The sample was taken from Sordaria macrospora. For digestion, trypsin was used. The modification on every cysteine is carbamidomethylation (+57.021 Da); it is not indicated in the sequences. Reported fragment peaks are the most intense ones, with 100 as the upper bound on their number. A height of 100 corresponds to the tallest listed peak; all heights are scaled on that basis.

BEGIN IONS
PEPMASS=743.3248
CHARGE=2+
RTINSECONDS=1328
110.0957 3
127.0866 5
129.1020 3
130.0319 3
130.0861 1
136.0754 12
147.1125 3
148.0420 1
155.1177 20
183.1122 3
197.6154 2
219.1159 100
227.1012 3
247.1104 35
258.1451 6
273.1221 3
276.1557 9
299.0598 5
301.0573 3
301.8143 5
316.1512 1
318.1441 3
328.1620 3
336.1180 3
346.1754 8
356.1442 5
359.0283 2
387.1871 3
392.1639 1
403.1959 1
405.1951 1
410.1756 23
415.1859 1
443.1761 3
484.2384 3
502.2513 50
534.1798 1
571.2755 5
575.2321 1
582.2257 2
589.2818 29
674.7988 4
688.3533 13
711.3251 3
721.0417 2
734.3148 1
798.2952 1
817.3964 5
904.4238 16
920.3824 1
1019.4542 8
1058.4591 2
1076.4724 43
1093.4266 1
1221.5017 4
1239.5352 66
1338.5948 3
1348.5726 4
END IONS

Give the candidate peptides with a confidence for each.
M[Oxidation]VYGDSEVSPEEK
Estimated confidence: 99%
Close rivals: none in contention

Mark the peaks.
129.1020 [y_1-H2O], 130.0861 [y_1-NH3], 136.0754 [Y immonium], 147.1125 [y_1], 183.1122 [b_2-CH4SO], 219.1159 [a_2], 227.1012 [internal PE], 247.1104 [b_2], 258.1451 [y_2-H2O], 276.1557 [y_2], 316.1512 [internal SEV], 336.1180 [internal YGD], 346.1754 [b_3-CH4SO], 356.1442 [internal PEE], 387.1871 [y_3-H2O], 392.1639 [b_3-H2O], 403.1959 [b_4-CH4SO], 405.1951 [y_3], 410.1756 [b_3], 443.1761 [internal SPEE], 484.2384 [y_4-H2O], 502.2513 [y_4], 571.2755 [y_5-H2O], 582.2257 [b_5], 589.2818 [y_5], 688.3533 [y_6], 711.3251 [precursor-CH4SO++], 734.3148 [precursor-H2O++], 798.2952 [b_7], 817.3964 [y_7], 904.4238 [y_8], 1019.4542 [y_9], 1058.4591 [y_10-H2O], 1076.4724 [y_10], 1239.5352 [y_11], 1338.5948 [y_12]

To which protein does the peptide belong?
Uncharacterized protein (SMACR_06370, A0A8S8ZKF2), residues 361 to 373.

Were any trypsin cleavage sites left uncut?
Count: 0.

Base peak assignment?
The identity of the m/z 219.1159 peak is a_2: the first 2 residues (MV), charge 1+, minus CO.